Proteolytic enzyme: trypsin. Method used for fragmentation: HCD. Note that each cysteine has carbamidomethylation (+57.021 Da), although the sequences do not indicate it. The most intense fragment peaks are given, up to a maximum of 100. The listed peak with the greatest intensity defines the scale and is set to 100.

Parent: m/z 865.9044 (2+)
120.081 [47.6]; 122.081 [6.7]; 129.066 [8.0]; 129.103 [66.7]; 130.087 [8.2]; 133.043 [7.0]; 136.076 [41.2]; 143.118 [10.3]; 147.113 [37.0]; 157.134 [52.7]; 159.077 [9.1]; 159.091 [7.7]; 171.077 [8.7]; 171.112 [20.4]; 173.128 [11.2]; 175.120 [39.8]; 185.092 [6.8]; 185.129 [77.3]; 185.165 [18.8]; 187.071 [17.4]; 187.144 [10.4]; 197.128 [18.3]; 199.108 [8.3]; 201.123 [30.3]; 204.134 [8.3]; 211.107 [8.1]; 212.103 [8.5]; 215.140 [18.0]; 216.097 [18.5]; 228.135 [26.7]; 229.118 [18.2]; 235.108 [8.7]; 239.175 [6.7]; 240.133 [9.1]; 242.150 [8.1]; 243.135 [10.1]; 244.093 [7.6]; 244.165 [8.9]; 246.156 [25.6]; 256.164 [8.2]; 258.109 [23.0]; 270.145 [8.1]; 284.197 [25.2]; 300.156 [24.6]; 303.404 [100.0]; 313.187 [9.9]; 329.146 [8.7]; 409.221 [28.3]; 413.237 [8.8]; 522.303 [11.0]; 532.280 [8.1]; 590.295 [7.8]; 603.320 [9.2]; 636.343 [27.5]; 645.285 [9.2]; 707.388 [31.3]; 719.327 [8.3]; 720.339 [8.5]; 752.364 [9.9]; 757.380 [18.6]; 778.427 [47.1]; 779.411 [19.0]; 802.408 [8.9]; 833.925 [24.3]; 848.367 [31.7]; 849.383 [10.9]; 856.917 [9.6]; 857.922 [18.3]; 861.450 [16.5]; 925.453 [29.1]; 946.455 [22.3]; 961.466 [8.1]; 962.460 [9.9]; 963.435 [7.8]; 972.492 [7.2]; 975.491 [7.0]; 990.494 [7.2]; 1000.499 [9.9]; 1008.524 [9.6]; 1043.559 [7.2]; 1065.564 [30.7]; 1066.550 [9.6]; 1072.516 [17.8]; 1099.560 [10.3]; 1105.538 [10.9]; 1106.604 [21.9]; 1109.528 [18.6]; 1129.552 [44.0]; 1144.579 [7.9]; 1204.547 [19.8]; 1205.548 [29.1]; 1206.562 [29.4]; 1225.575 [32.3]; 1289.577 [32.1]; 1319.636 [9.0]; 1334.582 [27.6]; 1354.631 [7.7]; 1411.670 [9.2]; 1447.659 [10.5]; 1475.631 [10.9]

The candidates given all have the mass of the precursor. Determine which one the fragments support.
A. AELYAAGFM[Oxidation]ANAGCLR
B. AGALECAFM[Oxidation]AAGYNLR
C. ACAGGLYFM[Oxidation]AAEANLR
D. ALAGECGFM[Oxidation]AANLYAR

ALAGECGFM[Oxidation]AANLYAR (D). Matched b and y ions stand at 1 for A, 6 for B, 1 for C and 16 for D.

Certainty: 0.99
Peak identities: {"175.120": "y1 +R", "246.156": "y2 +A", "409.221": "y3 +Y", "522.303": "y4 +L", "636.343": "y5 +N", "707.388": "y6 +A", "778.427": "y7 +A", "925.453": "y8 +M[Oxidation]", "1072.516": "y9 +F", "1129.552": "y10 +G", "1289.577": "y11 +C", "645.285": "y11^2", "1475.631": "y13 +GE", "185.129": "b2 +AL", "256.164": "b3 +A", "313.187": "b4 +G", "1008.524": "y9-CH4SO", "1225.575": "y11-CH4SO", "157.134": "a2", "242.150": "int. LAG", "258.109": "int. AGE", "120.081": "F immonium", "133.043": "C(cam) immonium", "136.076": "Y immonium"}